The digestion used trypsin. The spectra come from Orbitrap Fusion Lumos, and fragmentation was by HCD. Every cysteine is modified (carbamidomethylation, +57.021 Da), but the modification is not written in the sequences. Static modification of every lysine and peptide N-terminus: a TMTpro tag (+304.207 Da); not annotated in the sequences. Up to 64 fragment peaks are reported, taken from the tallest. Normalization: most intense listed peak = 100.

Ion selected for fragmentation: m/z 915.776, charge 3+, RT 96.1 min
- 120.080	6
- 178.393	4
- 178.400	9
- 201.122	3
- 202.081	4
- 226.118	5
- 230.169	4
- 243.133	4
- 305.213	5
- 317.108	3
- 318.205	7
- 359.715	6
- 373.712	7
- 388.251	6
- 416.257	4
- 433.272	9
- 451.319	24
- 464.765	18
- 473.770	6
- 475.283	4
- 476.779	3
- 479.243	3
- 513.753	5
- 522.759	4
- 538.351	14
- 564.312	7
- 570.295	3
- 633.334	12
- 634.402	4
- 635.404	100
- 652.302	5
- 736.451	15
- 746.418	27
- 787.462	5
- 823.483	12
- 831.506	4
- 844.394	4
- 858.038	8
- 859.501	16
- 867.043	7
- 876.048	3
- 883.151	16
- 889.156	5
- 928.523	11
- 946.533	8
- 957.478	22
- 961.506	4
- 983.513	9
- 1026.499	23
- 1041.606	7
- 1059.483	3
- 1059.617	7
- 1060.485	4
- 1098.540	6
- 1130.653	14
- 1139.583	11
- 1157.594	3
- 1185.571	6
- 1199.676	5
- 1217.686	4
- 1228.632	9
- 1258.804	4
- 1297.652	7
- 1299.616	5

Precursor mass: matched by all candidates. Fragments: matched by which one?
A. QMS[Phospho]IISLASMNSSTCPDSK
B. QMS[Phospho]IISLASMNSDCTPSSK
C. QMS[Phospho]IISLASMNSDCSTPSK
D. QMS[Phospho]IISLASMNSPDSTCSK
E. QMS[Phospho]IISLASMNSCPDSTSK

Answer: C
Count the b and y ions that match: 11 for A, 13 for B, 16 for C, 11 for D and 11 for E.

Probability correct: 99%
Marked peaks: y1 451.319, y2 538.351, y3 635.404, y3++ 318.205, y4 736.451, y5 823.483, y6 983.513, y7 1098.540, y8 1185.571, y9 1299.616, b1 433.272, b2 564.312, b4 844.394, b5 957.478, b7 1157.594, b8 1228.632, b3-H3PO4 633.334, b4-H3PO4 746.418, b5-H3PO4 859.501, b6-H3PO4 946.533, b6-H2O 1026.499, b7-H3PO4 1059.617, b7-H2O 1139.583, b8-H3PO4 1130.653, b9-H3PO4 1217.686, b9-H2O 1297.652, internal-IS 201.122, internal-NS 202.081, internal-NSD 317.108, tag ion 305.213